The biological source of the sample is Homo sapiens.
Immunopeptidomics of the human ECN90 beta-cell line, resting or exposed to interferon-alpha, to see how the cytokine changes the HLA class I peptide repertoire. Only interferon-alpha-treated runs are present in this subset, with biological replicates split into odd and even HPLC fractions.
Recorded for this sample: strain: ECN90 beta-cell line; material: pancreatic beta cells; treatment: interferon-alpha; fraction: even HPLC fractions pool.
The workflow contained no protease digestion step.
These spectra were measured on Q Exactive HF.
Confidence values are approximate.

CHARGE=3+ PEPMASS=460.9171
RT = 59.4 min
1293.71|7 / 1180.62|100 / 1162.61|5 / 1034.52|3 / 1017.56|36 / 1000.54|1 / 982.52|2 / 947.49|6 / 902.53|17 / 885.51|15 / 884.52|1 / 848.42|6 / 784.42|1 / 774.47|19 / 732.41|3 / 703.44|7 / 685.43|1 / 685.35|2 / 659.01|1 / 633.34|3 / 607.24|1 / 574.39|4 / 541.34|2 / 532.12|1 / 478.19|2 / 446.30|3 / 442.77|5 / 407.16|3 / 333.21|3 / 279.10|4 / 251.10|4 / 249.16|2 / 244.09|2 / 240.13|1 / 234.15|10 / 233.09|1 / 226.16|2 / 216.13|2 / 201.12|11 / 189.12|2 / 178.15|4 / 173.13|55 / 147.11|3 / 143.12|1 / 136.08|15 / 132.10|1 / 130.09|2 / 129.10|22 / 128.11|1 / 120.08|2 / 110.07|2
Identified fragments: 147.11 (y1); 234.15 (y2); 333.21 (y3); 446.30 (y4); 574.39 (y5); 703.44 (y6); 774.47 (y7); 902.53 (y8); 1017.56 (y9); 1180.62 (y10); 1293.71 (y11); 201.12 (b2); 129.10 (y1-H2O); 130.09 (y1-NH3); 216.13 (y2-H2O); 685.43 (y6-H2O); 884.52 (y8-H2O); 885.51 (y8-NH3); 442.77 (y8-H2O++); 1000.54 (y9-NH3); 1162.61 (y10-H2O); 173.13 (a2); 244.09 (internal-DQ); 251.10 (internal-YD-CO); 279.10 (internal-YD); 407.16 (internal-YDQ); 478.19 (internal-YDQA); 136.08 (imm Y)
Possible sequences:
- SLYDQAEKLVSK: 99%
Modified residues: none
Formula: C61H101N15O21
Precursor error: -0.1 ppm
Bond coverage: 11 of 11
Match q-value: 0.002
Neutral mass: 1379.729 Da
Residues the ladder does not order: none